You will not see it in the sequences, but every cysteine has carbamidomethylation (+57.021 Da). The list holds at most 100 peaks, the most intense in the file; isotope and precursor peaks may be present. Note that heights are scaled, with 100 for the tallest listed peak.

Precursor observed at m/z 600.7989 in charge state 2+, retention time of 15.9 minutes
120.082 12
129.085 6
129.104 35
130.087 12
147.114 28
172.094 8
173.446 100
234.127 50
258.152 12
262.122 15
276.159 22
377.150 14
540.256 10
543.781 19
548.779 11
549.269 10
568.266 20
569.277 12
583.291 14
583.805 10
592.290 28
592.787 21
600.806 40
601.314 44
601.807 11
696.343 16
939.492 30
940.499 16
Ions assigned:
* 147.11 = y1
* 276.16 = y2
* 568.27 = y4
* 939.49 = y7
* 543.78 = y8(2+)
* 262.12 = b2
* 377.15 = b3
* 129.10 = y1-H2O
* 130.09 = y1-NH3
* 258.15 = y2-H2O
* 234.13 = a2
* 592.29 = precursor-NH3(2+)
* 600.81 = precursor(2+)
* 120.08 = F immonium
* 592.79 = precursor-NH3(2+)+i
* 940.50 = y7+i
Likeliest peptide: NFDKKYEEK [99%]
PTMs: none; Formula: C54H81N13O18; Monoisotopic mass: 1199.5823 Da; Precursor error: +0.8 ppm; Intensity explained: 60%; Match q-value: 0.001; Protein: Uncharacterized protein (HMPREF0397_1798, D5RF13); Species: Fusobacterium nucleatum; Residues whose order the peaks leave open: Y6-E7

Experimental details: Source species: Fusobacterium nucleatum subsp. nucleatum ATCC 23726. Conditions of this sample: strain: ATCC 23726. The sample was digested using trypsin. Mass spectrometer: Orbitrap Fusion. Fragmentation method: HCD.